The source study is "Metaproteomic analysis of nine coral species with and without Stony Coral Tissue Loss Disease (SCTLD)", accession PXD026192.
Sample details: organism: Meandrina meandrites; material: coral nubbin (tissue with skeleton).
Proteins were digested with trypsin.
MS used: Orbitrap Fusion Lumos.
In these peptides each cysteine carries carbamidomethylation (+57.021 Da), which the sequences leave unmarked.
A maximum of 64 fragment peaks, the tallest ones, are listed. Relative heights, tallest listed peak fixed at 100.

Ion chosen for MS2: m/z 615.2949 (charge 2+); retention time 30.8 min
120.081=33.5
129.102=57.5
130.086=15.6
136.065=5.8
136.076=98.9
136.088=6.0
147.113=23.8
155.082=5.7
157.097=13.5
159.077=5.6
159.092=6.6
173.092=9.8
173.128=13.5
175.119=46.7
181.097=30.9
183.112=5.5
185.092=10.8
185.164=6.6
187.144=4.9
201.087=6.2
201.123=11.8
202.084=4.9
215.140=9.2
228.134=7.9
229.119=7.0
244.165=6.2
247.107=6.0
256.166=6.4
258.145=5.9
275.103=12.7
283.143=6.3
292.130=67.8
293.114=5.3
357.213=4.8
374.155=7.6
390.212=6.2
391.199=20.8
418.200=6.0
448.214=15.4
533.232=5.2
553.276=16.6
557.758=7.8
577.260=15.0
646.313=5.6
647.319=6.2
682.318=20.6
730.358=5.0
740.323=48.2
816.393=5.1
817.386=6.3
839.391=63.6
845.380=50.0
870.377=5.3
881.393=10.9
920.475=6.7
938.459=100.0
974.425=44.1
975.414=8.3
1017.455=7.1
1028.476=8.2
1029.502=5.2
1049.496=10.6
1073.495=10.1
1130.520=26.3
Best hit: VGVEYEYNTR
Assignment confidence: secure, 99%
Mods: none | Precursor error: +2.3 ppm | Matched intensity: 35% | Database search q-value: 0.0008
Peak annotations: 129.10 is a2, 136.08 is immonium Y, 157.10 is b2, 175.12 is y1, 256.17 is b3, 390.21 is y3, 553.28 is y4, 682.32 is y5, 845.38 is y6, 974.43 is y7, 1073.50 is y8, 1130.52 is y9